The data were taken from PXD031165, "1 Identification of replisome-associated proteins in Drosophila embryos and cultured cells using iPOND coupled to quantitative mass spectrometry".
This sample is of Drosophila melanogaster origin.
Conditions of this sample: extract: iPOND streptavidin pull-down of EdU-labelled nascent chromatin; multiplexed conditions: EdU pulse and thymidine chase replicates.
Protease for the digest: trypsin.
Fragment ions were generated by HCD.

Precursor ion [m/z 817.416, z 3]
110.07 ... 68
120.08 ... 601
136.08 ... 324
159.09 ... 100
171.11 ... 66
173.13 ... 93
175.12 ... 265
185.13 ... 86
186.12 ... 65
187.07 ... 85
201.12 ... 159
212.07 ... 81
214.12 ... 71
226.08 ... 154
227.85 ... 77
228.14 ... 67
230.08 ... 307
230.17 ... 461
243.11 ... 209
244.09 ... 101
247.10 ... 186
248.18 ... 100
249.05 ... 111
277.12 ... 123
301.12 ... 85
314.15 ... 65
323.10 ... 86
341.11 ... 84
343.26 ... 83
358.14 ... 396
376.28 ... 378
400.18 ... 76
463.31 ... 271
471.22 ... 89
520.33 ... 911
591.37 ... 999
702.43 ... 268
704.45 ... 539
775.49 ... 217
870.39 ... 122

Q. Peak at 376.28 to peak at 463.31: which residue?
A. The gap equals 87.03 and corresponds to serine (S), which has a residue mass of 87.03.

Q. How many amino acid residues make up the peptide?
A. It has 21 residues.

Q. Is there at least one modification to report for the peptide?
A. Modified: yes (a TMT 6/10/11-plex tag on K21).

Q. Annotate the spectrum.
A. [(120.08, "Imm-F"), (171.11, "LG internal"), (173.13, "SL-CO internal"), (185.13, "AL internal"), (186.12, "NV-CO internal"), (187.07, "GE internal"), (201.12, "SL internal"), (212.07, "b_2-H2O"), (214.12, "NV internal"), (226.08, "EN-H2O internal"), (228.14, "LN internal"), (230.08, "b_2"), (230.17, "cleaved tag"), (243.11, "NQ internal"), (244.09, "EN internal"), (277.12, "FE internal"), (301.12, "GEN internal"), (314.15, "NQA internal"), (341.11, "b_3-NH3"), (358.14, "b_3"), (376.28, "y_1"), (400.18, "GENV internal"), (463.31, "y_2"), (471.22, "b_4"), (520.33, "y_3"), (591.37, "y_4"), (704.45, "y_5"), (775.49, "y_6"), (870.39, "b_8")]

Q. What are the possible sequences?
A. DNQLGENVFESSLNQALAGSK(+229.16) [99%]